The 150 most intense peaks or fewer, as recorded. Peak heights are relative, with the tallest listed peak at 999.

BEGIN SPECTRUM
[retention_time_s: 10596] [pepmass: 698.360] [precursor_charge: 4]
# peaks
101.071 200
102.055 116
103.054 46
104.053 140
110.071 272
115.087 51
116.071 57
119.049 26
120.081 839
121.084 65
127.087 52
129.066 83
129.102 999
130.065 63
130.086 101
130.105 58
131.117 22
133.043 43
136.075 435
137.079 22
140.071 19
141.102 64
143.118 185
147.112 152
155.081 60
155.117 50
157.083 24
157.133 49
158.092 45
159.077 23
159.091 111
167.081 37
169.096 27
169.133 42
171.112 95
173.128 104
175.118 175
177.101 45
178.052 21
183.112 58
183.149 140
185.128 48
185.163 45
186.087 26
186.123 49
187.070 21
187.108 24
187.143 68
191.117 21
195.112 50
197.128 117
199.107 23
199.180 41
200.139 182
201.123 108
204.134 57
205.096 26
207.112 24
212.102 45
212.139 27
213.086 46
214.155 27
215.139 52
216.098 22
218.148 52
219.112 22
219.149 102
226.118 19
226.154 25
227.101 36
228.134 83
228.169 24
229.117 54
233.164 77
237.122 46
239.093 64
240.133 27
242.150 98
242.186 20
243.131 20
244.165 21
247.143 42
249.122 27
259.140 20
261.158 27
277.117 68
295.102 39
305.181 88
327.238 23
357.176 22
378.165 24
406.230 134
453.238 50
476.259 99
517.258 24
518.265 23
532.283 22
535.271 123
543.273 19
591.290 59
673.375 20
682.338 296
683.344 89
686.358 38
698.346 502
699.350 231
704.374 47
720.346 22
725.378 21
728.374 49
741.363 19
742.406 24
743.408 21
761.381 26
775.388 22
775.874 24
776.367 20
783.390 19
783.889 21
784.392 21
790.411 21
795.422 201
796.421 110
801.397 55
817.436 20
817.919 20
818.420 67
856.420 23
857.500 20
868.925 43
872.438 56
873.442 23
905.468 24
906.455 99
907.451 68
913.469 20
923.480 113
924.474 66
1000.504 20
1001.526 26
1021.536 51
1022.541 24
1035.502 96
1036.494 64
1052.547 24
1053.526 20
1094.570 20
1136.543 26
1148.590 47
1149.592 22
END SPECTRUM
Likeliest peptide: KVVETEDAYKFAGQMGIQLFETSAK, 0.90
PTMs: none; Backbone bonds with an ion: 14 of 24; Taxon: Homo sapiens; Neutral mass: 2789.411 Da; Stretches of unproven order: K1-V2, E4-D7, K10-Q14, M15-I17
Peak identities: 101.071 = imm Q, 102.055 = imm E, 104.053 = imm M, 120.081 = imm F, 121.084 = imm F isotope, 129.102 = y1-H2O, 130.086 = y1-NH3, 130.105 = y1-H2O isotope, 136.075 = imm Y, 137.079 = imm Y isotope, 147.112 = y1, 155.117 = b3-H2O++, 200.139 = y2-H2O, 201.123 = y2-NH3, 218.148 = y2, 228.169 = b2, 305.181 = y3, 327.238 = b3, 378.165 = internal FET, 406.230 = y4, 453.238 = y8-H2O++, 517.258 = y5-H2O, 535.271 = y5, 682.338 = y6, 683.344 = y6 isotope, 783.390 = b7-H2O, 783.889 = b14++, 784.392 = b14++ isotope, 795.422 = y7, 796.421 = y7 isotope, 801.397 = b7, 868.925 = b16-H2O++, 872.438 = b8, 873.442 = b8 isotope, 905.468 = y8-H2O, 906.455 = y8-NH3, 907.451 = y8-NH3 isotope, 923.480 = y8, 1035.502 = b9

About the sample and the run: Sampled organism(s): Homo sapiens. The protease used was trypsin. Fragmentation | HCD.